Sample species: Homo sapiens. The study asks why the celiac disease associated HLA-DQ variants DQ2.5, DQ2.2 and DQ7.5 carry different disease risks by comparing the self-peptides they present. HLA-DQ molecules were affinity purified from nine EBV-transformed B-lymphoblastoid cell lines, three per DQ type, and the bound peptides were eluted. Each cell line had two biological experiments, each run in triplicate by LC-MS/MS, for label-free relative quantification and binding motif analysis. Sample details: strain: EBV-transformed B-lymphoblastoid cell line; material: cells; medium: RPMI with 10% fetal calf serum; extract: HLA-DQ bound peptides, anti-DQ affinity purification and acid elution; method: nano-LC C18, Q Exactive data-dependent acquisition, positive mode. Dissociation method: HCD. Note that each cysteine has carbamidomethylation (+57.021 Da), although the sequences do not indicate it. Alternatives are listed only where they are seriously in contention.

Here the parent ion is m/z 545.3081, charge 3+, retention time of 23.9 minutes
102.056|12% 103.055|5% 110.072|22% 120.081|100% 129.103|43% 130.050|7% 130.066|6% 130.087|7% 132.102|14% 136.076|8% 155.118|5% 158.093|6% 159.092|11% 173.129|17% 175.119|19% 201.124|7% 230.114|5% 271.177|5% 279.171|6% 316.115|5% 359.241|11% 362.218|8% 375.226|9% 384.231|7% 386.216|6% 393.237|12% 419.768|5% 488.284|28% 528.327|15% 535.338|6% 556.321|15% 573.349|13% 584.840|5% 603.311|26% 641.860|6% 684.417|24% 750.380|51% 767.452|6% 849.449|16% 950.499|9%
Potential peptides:
1. TQRGLKTVFDEAIR, 0.99
PTMs: none
Chemical formula: C71H120N22O22
Precursor error: +4.7 ppm
Share of listed intensity explained: 69%
Bond coverage: 10 of 13
Neutral mass: 1632.902 Da
Order not shown by the fragments: T1-Q2, G4-L5, A12-I13
Annotation:
175.119 y1
359.241 y3
488.284 y4
603.311 y5
750.380 y6
849.449 y7
950.499 y8
230.114 b2
386.216 b3
556.321 b5
684.417 b6
393.237 b7++
158.093 y1-NH3
271.177 y2-NH3
767.452 b7-H2O
384.231 b7-H2O++
528.327 a5
173.129 internal-TV-CO
201.124 internal-TV
316.115 internal-DEA
102.056 imm(E)
120.081 imm(F)